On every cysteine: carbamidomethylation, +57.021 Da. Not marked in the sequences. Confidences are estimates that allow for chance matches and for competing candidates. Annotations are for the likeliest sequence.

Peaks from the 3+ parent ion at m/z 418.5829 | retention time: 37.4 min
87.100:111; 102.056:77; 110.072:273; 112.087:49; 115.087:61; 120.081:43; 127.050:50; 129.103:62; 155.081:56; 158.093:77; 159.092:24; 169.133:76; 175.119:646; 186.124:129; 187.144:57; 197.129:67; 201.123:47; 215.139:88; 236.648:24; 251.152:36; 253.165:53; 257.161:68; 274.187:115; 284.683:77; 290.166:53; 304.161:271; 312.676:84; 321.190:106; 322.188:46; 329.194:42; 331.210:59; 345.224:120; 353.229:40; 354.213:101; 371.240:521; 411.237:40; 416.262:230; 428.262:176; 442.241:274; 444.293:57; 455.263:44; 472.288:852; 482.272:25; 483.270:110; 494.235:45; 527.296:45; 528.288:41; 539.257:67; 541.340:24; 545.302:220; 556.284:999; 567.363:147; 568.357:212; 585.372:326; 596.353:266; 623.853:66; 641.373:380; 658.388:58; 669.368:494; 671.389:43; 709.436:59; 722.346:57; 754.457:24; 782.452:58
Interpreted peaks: 102.056 imm E, 112.087 imm R-NH3, 155.081 b2-H2O, 158.093 y1-NH3, 175.119 y1, 257.161 y2-NH3, 274.187 y2, 290.166 b6-NH3++, 329.194 b3, 345.224 y3, 416.262 y4, 455.263 b9++, 482.272 b10-NH3++, 483.270 b5, 527.296 y5-H2O, 545.302 y5, 568.357 a6, 596.353 b6, 658.388 y6, 709.436 b7
Interpretation: ATRPGILEAAVR, 99%
Molecular formula: C54H96N18O16; Monoisotopic mass: 1252.7252 Da; Precursor mass error: +1.4 ppm; Intensity explained: 28%; Backbone bonds with an ion: 8 of 11; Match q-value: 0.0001; Neutral mass: 1252.727 Da

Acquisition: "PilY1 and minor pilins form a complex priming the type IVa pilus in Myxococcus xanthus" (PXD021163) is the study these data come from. The sample was sourced from Myxococcus xanthus DK 1622. Sample details: strain: DK1622 derivative. Digest: trypsin. The spectra were recorded on Q Exactive.